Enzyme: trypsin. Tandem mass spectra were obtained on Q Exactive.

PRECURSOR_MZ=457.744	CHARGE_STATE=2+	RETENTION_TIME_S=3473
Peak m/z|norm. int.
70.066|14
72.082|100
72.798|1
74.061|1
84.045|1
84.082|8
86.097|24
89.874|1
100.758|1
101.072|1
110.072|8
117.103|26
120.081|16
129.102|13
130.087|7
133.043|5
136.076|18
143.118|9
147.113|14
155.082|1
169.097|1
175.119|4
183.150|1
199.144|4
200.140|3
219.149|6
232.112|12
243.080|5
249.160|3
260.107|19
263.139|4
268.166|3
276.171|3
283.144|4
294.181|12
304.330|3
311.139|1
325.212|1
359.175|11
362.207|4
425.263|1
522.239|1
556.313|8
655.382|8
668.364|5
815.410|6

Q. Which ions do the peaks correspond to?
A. 147.113 (y1), 294.181 (y2), 556.313 (y4), 655.382 (y5), 815.410 (y6), 260.107 (b2), 359.175 (b3), 129.102 (y1-H2O), 130.087 (y1-NH3), 276.171 (y2-H2O), 232.112 (a2), 199.144 (internal VV), 263.139 (internal VY), 283.144 (internal YF-CO), 311.139 (internal YF), 362.207 (internal VVY), 522.239 (internal C[Carbamidomethyl]VVY), 72.082 (imm V), 84.082 (imm K-NH3), 120.081 (imm F), 133.043 (imm C(cam)), 136.076 (imm Y)

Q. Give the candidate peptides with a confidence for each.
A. {"VC[Carbamidomethyl]VVYFK": "98%"}